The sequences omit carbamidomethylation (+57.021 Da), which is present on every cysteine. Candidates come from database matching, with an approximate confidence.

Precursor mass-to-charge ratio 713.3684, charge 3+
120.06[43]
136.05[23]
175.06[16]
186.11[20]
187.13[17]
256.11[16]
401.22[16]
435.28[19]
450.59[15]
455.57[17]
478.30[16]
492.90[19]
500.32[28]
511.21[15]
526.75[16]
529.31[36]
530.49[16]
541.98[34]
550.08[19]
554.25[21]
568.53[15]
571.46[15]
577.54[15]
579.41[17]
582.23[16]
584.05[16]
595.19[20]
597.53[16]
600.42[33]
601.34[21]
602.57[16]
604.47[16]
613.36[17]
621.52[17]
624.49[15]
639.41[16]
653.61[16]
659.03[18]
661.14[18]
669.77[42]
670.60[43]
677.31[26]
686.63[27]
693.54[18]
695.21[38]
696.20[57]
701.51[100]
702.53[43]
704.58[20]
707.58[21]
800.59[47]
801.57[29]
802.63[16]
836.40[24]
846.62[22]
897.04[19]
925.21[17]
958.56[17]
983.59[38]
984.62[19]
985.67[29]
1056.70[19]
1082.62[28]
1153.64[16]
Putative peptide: YPSSAGGSEFVANAVTAGLALR 99%
Mods: none; Precursor error: +1.4 ppm; Explained intensity: 42%; Protein match: Transmembrane protein (TGME49_219810, S8G8I6); Protein positions: 657-678; Species: Toxoplasma gondii; Precursor neutral mass: 2137.083 Da
Identified fragments: 120.06: immonium F, 435.28: b4, 478.30: a5, 529.31: y5 or y11(2+), 541.98: b11(2+), 568.53: b12-18(2+), 577.54: b12(2+), 600.42: y6, 669.77: b14(2+), 701.51: y7, 702.53: y7 iso1, 800.59: y8, 801.57: y8 iso1, 836.40: b9, 983.59: b10, 984.62: b10 iso1, 985.67: y10, 1056.70: y11, 1082.62: b11, 1153.64: b12

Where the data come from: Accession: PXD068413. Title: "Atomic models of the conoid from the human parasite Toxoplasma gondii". Source organism: Toxoplasma gondii. Isolated conoid preparation run on 12% Bis-Tris SDS-PAGE, lanes cut into three sections and pooled, in-gel trypsin digestion; 2 h gradient on C18 CSH nanocolumn, Orbitrap Eclipse OT-IT-HCD. Protease used: trypsin. The experiment used Orbitrap Eclipse as its mass spectrometer. The fragment scans are low resolution (about ±0.5 m/z).